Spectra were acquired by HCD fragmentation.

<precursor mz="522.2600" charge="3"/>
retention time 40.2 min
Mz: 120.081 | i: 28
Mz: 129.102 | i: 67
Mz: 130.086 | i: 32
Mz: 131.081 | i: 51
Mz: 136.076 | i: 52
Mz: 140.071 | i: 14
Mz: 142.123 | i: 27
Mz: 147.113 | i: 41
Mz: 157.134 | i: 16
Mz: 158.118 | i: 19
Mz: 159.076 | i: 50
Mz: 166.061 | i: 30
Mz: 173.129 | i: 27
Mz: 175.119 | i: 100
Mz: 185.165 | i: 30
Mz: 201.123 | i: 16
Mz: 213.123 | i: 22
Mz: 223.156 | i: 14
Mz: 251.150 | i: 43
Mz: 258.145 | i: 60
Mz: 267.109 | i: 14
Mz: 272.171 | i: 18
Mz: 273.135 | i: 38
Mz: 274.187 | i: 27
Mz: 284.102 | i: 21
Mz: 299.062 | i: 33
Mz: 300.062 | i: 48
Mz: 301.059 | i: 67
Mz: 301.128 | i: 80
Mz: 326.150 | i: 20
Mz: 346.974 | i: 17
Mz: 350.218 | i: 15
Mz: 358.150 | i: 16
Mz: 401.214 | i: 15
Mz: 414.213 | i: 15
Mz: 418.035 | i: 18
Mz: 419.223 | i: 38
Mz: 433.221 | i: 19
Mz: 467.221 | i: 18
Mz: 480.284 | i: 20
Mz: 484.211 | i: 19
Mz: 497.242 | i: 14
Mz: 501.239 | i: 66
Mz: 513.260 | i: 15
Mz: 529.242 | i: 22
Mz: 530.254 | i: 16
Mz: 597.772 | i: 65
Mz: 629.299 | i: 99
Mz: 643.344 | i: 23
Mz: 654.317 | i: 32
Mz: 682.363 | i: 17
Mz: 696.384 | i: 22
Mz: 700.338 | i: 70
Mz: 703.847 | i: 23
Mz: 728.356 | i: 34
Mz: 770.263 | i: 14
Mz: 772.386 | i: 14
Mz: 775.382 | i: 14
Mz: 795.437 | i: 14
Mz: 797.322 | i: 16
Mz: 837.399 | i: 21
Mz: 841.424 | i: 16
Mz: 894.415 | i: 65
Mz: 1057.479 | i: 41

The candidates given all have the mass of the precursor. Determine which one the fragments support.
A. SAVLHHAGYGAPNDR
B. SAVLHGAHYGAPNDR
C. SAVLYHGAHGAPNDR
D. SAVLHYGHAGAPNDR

Selected: D, SAVLHYGHAGAPNDR. Matched b and y ions stand at 11 for A, 11 for B, 11 for C and 15 for D.

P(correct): 90%
Assigned peaks: {"a2": 131.081, "Imm-Y": 136.076, "b2": 159.076, "y1": 175.119, "internal LH-28": 223.156, "internal LH": 251.150, "b3": 258.145, "internal HY-28": 273.135, "internal HY": 301.128, "internal VLH": 350.218, "internal HYG": 358.150, "internal LHY": 414.213, "b8^2": 433.221, "y4-17": 484.211, "b10^2": 497.242, "y4": 501.239, "y10^2": 529.242, "y11^2": 597.772, "y6": 629.299, "y12^2": 654.317, "y7": 700.338, "y13^2": 703.847, "y8": 837.399, "y9": 894.415, "y10": 1057.479}